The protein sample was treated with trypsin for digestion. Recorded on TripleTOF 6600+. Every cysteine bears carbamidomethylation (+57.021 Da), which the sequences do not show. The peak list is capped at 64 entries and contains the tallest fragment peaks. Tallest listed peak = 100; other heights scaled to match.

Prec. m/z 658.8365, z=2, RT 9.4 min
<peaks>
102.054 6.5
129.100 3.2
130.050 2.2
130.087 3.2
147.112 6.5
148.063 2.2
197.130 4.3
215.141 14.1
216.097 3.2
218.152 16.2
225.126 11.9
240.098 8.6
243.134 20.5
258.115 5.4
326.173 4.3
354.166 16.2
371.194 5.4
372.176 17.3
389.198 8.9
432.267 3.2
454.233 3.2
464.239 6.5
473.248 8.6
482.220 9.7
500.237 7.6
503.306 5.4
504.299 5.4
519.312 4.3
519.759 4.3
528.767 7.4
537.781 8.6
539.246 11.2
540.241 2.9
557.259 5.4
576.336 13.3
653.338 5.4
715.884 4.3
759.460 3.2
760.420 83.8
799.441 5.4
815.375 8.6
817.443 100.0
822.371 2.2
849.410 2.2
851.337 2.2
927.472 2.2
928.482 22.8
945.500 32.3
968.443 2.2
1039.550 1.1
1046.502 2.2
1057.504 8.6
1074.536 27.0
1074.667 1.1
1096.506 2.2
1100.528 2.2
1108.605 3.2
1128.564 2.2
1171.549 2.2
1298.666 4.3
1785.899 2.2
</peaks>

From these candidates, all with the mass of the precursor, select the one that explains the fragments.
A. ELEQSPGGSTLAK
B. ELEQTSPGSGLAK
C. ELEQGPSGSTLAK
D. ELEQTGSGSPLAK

C.

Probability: 99%
Marked peaks: [(817.44, "y_9"), (760.42, "y_8"), (945.50, "y_10"), (1074.54, "y_11"), (928.48, "y_10-17"), (243.13, "b_2"), (372.18, "b_3"), (218.15, "y_2"), (354.17, "b_3-18"), (215.14, "a_2"), (576.34, "y_6"), (225.13, "b_2-18"), (539.25, "b_5-18"), (482.22, "b_4-18"), (473.25, "y_10^2"), (537.78, "y_11^2"), (1057.50, "y_11-17"), (500.24, "b_4"), (528.77, "y_11-18^2"), (102.05, "a_1"), (147.11, "y_1"), (371.19, "internal-LEQ"), (557.26, "b_5"), (799.44, "y_9-18"), (519.31, "y_5"), (129.10, "y_1-18"), (130.09, "y_1-17"), (927.47, "y_10-18"), (968.44, "b_10-18")]